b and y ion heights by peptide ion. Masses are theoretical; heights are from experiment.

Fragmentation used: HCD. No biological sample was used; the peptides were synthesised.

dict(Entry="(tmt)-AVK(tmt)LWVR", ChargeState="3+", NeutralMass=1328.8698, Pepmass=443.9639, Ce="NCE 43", mzs=[175.119, 274.187, 301.207, 379.270, 400.276, 435.812, 460.267, 465.808, 528.852, 573.351, 757.534, 930.609], intensities=[1000, 80, 290, 780, 180, 670, 90, 50, 180, 80, 20, 10], ion=["y1", "y2", "b1", "b3++", "b2", "b4++", "y3", "y5++", "b5++", "y4", "b3", "y5"])

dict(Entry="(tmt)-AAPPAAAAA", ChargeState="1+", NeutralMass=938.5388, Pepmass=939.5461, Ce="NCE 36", mzs=[161.092, 301.207, 372.244, 469.297, 471.256, 568.309, 637.387, 639.346, 708.424, 779.461, 850.498], intensities=[20, 610, 1000, 190, 130, 910, 190, 20, 220, 140, 50], ion=["y2", "b1", "b2", "b3", "y6", "y7", "b5", "y8", "b6", "b7", "b8"])

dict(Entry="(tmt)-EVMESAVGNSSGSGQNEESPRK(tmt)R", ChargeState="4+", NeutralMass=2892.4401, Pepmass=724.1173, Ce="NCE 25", mzs=[175.119, 501.306, 554.290, 583.301, 589.322, 621.315, 640.322, 673.345, 718.364, 726.035, 758.905, 787.416, 805.396, 830.932, 874.448, 876.433, 931.469, 959.980, 975.502, 1009.514, 1032.523], intensities=[40, 30, 30, 100, 60, 190, 440, 350, 220, 60, 110, 510, 150, 590, 440, 690, 300, 1000, 270, 130, 120], ion=["y1", "y6++", "y13+++", "y14+++", "b3", "y15+++", "y16+++", "y17+++", "b4", "y19+++", "y11++", "y12++", "b5", "y13++", "y14++", "b6", "y15++", "y16++", "b7", "y17++", "b8"])

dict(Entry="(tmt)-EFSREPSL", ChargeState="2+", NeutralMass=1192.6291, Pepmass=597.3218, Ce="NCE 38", mzs=[132.102, 219.134, 316.187, 359.213, 375.211, 439.732, 488.258, 506.281, 531.775, 593.313, 688.362, 749.414, 835.431], intensities=[133, 333, 933, 633, 1000, 967, 200, 333, 467, 367, 233, 100, 700], ion=["y1", "y2", "y3", "b1", "b4++", "b5++", "b6++", "b2", "b7++", "b3", "y6", "b4", "y7"])

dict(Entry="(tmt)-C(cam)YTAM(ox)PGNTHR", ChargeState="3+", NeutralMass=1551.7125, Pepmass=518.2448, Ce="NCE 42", mzs=[175.119, 312.178, 341.175, 390.201, 413.226, 527.268, 553.264, 584.290, 654.312, 681.343, 725.349], intensities=[440, 80, 110, 340, 90, 120, 250, 280, 470, 1000, 570], ion=["y1", "y2", "y6++", "b1", "y3", "y4", "b2", "y5", "b3", "y6", "b4"])

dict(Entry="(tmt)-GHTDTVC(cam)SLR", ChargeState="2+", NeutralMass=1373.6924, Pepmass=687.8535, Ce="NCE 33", mzs=[175.119, 287.192, 288.203, 371.190, 424.251, 500.740, 525.298, 544.256, 640.325, 735.382, 741.373, 840.441, 850.409, 951.456, 1088.515, 1200.588], intensities=[530, 250, 120, 120, 150, 230, 150, 130, 940, 1000, 170, 190, 190, 280, 170, 210], ion=["y1", "b1", "y2", "b5++", "b2", "b7++", "b3", "b8++", "b4", "y6", "b5", "b6", "y7", "y8", "y9", "b9"])